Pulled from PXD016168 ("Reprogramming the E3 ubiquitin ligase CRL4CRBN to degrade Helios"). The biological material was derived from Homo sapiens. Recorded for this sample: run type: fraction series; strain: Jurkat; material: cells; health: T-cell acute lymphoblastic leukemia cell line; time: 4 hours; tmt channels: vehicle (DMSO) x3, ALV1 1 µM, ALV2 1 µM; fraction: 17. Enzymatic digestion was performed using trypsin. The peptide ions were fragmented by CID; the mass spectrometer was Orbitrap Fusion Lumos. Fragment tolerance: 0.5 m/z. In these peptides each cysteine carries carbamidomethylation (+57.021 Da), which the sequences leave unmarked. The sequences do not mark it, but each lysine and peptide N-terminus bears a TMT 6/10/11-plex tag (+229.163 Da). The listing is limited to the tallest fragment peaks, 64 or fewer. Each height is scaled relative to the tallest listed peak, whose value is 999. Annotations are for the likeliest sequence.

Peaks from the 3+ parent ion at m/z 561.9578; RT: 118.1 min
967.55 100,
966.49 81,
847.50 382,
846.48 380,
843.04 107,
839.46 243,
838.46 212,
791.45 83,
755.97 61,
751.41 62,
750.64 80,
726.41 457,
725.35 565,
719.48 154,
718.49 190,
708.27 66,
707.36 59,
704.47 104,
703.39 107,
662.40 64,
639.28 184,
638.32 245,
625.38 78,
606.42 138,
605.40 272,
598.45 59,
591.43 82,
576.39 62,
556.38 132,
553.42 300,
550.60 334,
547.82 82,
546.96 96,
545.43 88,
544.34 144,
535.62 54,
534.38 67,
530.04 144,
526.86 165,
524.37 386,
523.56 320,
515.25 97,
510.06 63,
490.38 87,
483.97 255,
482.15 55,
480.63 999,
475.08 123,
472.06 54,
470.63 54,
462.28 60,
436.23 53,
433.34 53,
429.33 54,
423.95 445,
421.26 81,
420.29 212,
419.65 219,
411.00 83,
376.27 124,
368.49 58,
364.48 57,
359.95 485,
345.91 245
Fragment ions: {"436.23": "y3+", "638.32": "y5+", "725.35": "y6+", "838.46": "y7+", "419.65": "y7++", "966.49": "y8+", "483.97": "y8++", "490.38": "b2+", "605.40": "b3+", "718.49": "b4+", "359.95": "b4++", "846.48": "b5+", "423.95": "b5++", "480.63": "b6++", "707.36": "y6-H2O+", "662.40": "y11-H2O++", "462.28": "a2+", "606.42": "b3+ 13C"}
Candidates:
1. LM(ox)DLQLSDSNFR	99%
Modified residues: oxidation on M2 | Theoretical neutral mass: 1682.8501 Da | From protein: THO complex subunit 1 (THOC1, Q96FV9) | Location: 307-318 | Taxon: Homo sapiens | Precursor neutral mass: 1682.852 Da | Order taken from the database: L1-M2, D8-S9, N10-R12